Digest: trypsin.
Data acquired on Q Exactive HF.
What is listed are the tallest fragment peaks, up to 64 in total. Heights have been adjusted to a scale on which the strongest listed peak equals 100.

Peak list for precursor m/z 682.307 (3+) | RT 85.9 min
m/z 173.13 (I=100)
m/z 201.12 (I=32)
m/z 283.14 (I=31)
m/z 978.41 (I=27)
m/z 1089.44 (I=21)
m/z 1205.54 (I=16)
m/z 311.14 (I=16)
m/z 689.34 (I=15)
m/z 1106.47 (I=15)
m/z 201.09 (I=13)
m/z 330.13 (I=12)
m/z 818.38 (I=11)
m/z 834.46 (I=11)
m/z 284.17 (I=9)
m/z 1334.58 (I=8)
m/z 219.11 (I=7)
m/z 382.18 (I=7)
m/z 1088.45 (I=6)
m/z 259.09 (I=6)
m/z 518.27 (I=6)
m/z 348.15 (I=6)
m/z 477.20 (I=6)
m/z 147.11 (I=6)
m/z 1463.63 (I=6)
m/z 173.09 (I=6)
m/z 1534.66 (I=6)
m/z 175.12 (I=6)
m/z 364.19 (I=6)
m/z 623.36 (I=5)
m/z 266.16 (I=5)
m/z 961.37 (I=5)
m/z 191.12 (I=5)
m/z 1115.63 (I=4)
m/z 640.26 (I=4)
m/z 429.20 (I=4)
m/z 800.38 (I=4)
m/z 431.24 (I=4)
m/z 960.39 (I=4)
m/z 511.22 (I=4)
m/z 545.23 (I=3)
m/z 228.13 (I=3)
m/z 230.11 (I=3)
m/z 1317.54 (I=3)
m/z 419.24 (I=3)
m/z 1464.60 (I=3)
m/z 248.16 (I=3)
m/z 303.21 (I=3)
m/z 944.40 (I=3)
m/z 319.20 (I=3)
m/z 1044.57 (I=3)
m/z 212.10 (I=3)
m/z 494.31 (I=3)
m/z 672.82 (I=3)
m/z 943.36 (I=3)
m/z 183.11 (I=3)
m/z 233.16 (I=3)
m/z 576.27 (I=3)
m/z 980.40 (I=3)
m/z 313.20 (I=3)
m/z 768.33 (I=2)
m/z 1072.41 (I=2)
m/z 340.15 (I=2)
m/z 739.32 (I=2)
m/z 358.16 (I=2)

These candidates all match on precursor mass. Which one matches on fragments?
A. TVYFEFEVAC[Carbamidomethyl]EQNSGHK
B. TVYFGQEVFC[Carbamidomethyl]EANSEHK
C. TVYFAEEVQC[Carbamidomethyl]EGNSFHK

C fits best. How many b and y ions does each candidate match? 5 for A, 6 for B and 14 for C.

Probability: 99%
Explained peaks:
173.13 a2
201.12 b2
283.14 int YF-28
978.41 y8
1089.44 y9-17
1205.54 y10
311.14 int YF
689.34 y6
1106.47 y9
201.09 int AE
330.13 int AEE
818.38 y7
284.17 y2
1334.58 y11
219.11 int FA
382.18 int YFA
1088.45 y9-18
259.09 int EE
518.27 y4
348.15 int FAE
477.20 int FAEE
147.11 y1
1463.63 y12
173.09 int AE-28
1534.66 y13
364.19 b3
266.16 y2-18
191.12 int FA-28
429.20 int AEEV
800.38 y7-18
431.24 y3
511.22 int YFAE
545.23 y9-17^2+
228.13 int VQ
1317.54 y11-17
183.11 b2-18
340.15 int EEV-18
358.16 int EEV